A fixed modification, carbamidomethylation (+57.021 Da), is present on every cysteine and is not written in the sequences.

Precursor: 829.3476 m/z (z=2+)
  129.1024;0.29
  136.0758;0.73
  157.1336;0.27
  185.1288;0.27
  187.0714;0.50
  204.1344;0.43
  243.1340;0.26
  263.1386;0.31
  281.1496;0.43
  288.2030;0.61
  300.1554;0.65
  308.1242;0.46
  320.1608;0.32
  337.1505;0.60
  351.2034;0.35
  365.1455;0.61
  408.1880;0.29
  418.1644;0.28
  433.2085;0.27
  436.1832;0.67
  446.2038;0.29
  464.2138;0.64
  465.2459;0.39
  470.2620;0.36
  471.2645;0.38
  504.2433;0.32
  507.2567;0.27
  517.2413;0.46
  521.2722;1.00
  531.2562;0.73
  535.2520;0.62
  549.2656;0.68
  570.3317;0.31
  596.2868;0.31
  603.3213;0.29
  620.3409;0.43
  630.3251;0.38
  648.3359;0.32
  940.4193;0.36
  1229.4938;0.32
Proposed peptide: DAIECESQEMNFGK
Confidence in the match: almost certain, 99%
Monoisotopic mass: 1656.6760 Da | Bond coverage: 8 of 13 | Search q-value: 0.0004 | Neutral mass: 1656.681 Da | Residues whose order the peaks leave open: D1-A2, C5-E6, S7-E9, G13-K14
Marked peaks:
  204.1344 y2 +GK
  351.2034 y3 +F
  465.2459 y4 +N
  596.2868 y5 +M
  940.4193 y8 +SQE
  1229.4938 y10 +CE
  187.0714 b2 +DA
  300.1554 b3 +I
  129.1024 y1-H2O

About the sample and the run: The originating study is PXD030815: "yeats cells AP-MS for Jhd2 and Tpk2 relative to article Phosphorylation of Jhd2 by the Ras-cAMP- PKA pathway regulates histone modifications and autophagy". Source species: Saccharomyces cerevisiae. Conditions of this sample: material: affinity-purified protein complexes from cell lysate; medium: YPD rich medium; time: grown to OD600 1.0; extract: anti-FLAG or IgG bead affinity purification, on-bead trypsin digest. For digestion, trypsin was used. The spectra come from Q Exactive HF, and fragmentation was by HCD.